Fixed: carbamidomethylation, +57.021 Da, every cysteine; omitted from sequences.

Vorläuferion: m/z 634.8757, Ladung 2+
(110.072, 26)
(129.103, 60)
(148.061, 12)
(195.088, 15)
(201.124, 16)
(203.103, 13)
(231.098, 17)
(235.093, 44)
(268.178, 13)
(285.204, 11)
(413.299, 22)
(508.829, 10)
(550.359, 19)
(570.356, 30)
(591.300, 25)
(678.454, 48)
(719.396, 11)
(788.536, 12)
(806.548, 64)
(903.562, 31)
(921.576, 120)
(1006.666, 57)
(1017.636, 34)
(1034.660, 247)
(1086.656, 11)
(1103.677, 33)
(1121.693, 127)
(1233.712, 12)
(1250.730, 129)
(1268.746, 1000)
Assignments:
mz,ion
148.061,y1
235.093,y2
591.300,y5
719.396,y6
285.204,b2
413.299,b3
550.359,b4
678.454,b5
806.548,b6
921.576,b7
1034.660,b8
1121.693,b9
268.178,b2-NH3
788.536,b6-H2O
903.562,b7-H2O
1017.636,b8-NH3
508.829,b8-H2O^2
1103.677,b9-H2O
1006.666,a8
1268.746,parent
201.124,int. IS
110.072,imm H
Peptide candidates:
1. KRKHKKDISE (high)
Modified residues: none
Molecular formula: C54H97N19O16
Monoisotopic mass: 1267.7361 Da
Intensity explained: 87%
Protein: Heat shock cognate 71 kDa protein (HSPA8, P11142)
Location: 246-255

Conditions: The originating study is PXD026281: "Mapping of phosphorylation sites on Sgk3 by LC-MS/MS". The analysed material came from Homo sapiens. Enzymatic digestion was performed using Glu-C. Instrument = Q Exactive. Where isotope peaks gave a fragment's charge, it was converted to its singly charged m/z.